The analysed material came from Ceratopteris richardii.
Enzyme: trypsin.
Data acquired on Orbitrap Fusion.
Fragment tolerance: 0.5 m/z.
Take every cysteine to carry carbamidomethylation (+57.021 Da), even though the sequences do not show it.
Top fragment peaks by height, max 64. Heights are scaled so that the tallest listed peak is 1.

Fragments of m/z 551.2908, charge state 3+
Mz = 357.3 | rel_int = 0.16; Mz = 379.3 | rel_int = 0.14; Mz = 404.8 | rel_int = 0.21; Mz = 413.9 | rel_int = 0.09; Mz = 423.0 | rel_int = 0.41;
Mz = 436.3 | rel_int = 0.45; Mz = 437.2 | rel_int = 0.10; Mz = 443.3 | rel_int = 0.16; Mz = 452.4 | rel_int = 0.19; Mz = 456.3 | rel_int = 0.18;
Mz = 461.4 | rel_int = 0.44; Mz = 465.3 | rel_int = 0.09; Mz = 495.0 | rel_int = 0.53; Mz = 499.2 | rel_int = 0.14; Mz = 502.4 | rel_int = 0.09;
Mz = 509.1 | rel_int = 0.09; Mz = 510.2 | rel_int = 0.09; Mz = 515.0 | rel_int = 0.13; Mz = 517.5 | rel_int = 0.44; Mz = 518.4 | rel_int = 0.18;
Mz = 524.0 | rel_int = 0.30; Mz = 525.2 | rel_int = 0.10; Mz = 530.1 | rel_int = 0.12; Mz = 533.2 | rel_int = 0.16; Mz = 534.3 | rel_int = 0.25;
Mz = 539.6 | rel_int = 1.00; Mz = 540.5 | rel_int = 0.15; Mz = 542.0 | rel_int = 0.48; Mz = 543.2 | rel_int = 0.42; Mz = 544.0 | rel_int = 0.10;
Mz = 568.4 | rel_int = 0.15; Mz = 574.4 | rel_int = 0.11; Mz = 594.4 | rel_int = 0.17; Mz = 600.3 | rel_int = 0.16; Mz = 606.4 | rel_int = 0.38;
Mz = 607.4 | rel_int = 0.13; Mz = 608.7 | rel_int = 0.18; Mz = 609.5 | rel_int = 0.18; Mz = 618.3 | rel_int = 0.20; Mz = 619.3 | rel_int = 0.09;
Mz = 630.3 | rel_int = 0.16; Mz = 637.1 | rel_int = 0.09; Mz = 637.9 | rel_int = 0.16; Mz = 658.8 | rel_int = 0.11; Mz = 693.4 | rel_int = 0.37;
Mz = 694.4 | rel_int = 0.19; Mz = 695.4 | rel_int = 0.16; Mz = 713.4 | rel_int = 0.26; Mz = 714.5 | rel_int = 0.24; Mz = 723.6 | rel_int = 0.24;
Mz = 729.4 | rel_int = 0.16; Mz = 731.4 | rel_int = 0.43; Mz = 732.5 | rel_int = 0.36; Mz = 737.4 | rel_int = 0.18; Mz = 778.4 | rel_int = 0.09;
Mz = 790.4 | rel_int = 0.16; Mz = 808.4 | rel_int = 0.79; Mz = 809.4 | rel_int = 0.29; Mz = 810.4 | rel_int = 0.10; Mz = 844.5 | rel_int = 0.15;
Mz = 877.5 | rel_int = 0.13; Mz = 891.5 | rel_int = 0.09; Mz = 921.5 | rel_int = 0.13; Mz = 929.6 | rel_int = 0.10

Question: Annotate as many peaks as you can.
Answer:
y3	379.3
y4	436.3
y6	606.4
y7	693.4
y8	808.4
y8++	404.8
y9	921.5
y9++	461.4
y11++	568.4
b6	618.3
b7	731.4
b8	844.5
b8++	423.0
b10++	524.0
b5-H2O	499.2
y4 M+1	437.2
y6 M+1	607.4
b6 M+1	619.3
y7 M+1	694.4
y8 M+1	809.4

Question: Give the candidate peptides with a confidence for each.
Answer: STNTLTIIDSGIGMTK
Confidence: 99%
Also possible: none close

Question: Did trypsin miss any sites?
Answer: No site was missed.